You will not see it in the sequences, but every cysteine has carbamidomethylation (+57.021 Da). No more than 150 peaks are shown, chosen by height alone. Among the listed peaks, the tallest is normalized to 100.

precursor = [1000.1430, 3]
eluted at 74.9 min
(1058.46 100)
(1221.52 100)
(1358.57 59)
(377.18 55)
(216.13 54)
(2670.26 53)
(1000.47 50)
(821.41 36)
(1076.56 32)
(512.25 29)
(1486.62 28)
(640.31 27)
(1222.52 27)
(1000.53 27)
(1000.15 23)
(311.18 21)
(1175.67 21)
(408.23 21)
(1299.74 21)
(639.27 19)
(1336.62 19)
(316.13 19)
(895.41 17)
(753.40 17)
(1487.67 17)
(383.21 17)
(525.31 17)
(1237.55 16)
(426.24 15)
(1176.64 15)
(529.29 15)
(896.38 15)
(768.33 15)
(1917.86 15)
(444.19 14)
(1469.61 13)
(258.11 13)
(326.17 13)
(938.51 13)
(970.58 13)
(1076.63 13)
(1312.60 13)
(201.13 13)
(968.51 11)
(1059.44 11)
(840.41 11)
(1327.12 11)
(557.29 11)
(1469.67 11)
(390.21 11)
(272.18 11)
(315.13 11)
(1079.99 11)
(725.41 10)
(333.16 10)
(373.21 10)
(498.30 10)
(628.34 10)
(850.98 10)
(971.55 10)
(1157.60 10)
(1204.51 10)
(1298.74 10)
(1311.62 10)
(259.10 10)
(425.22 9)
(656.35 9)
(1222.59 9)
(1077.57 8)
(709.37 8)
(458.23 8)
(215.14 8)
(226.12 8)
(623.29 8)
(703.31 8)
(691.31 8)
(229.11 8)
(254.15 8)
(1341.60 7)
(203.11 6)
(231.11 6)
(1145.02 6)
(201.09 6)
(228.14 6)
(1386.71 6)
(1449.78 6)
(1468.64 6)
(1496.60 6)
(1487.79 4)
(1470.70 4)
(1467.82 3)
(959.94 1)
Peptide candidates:
#1 [+42.0106]-ASKPVWEQIGAGFVQHYYQQFDSDR: 99%
Calculated monoisotopic mass: 2997.4046 Da; Precursor error: +0.9 ppm; Cleavages seen: 13 of 24; Precursor neutral mass: 2997.407 Da
Labelled peaks: 201.09 = b2, 216.13 = int(SK), 228.14 = int(VQ), 254.15 = b5-H2O(2+), 258.11 = int(EQ), 311.18 = b3-H2O, 333.16 = int(GAGF), 377.18 = y3, 408.23 = b4-H2O, 426.24 = b4, 444.19 = int(WEQ), 512.25 = int(PVWE), 525.31 = b5, 639.27 = y5, 640.31 = int(PVWEQ), 840.41 = b7, 895.41 = y14(2+), 1000.15 = precursor(3+), 1058.46 = y8, 1079.99 = y18(2+), 1204.51 = y9-NH3, 1221.52 = y9, 1237.55 = y20(2+), 1311.62 = b22(2+), 1327.12 = y22-NH3(2+), 1358.57 = y10, 1468.64 = y11-H2O, 1469.61 = y11-NH3, 1486.62 = y11, 1917.86 = y16, 2670.26 = y22

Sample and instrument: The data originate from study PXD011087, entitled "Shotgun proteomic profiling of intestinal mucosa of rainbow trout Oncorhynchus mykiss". This sample is of Oncorhynchus mykiss origin. Experimental condition: material: posterior intestinal mucosa; treatment: Yersinia ruckeri biotype 1 (CSF007-82) bath exposure; time: 3 days post exposure; extract: FASP tryptic digest. The protease used was trypsin. Instrument | TripleTOF 5600.